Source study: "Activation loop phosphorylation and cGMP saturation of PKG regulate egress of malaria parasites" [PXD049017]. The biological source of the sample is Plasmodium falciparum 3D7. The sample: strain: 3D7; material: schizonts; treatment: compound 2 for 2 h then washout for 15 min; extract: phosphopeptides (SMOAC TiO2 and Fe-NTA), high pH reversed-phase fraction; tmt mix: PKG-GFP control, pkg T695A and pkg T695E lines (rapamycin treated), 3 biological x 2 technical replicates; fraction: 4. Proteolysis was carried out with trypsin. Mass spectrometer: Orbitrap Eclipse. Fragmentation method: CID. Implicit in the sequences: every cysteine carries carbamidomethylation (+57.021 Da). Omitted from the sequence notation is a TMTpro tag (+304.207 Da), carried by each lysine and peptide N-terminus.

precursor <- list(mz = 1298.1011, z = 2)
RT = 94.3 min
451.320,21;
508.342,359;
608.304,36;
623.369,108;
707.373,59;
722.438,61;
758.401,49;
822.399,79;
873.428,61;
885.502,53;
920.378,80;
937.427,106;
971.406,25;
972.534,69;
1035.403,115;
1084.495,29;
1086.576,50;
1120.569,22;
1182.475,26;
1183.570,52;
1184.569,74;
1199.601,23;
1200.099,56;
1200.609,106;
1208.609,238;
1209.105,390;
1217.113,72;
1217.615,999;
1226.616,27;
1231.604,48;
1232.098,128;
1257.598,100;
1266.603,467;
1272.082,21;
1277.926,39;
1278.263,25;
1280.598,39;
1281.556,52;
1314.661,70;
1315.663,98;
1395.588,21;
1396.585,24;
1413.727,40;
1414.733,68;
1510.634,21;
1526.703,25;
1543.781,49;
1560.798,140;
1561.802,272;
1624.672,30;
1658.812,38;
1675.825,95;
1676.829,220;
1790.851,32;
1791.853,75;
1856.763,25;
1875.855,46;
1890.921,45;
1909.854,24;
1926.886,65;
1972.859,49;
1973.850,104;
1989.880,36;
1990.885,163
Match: S[+79.9663]M[+15.9949]SVDDFVNNNSYVDGK (confidence 0.50) or SM[+15.9949]S[+79.9663]VDDFVNNNSYVDGK (confidence 0.50)
Same sequence; the site is what is uncertain.
Protein: Inner membrane complex protein 1f, putative (PF3D7_1351700, A0A5K1K988)
Precursor neutral mass: 2594.188 Da
Assigned peaks for the first candidate: 451.320 -> y1, 508.342 -> y2, 608.304 -> b3-98, 623.369 -> y3, 707.373 -> y10(2+), 722.438 -> y4, 822.399 -> b5-98, 885.502 -> y5, 920.378 -> b5, 937.427 -> b6-98, 971.406 -> b6-64, 972.534 -> y6, 1035.403 -> b6, 1084.495 -> b7-98, 1086.576 -> y7, 1182.475 -> b7, 1183.570 -> b8-98, 1184.569 -> b8-98 isotope, 1200.609 -> y8, 1314.661 -> y9, 1315.663 -> y9 isotope, 1395.588 -> b9, 1396.585 -> b9 isotope, 1413.727 -> y10, 1414.733 -> y10 isotope, 1543.781 -> y11-17, 1560.798 -> y11, 1658.812 -> y12-17, 1675.825 -> y12, 1790.851 -> y13, 1989.880 -> b15-98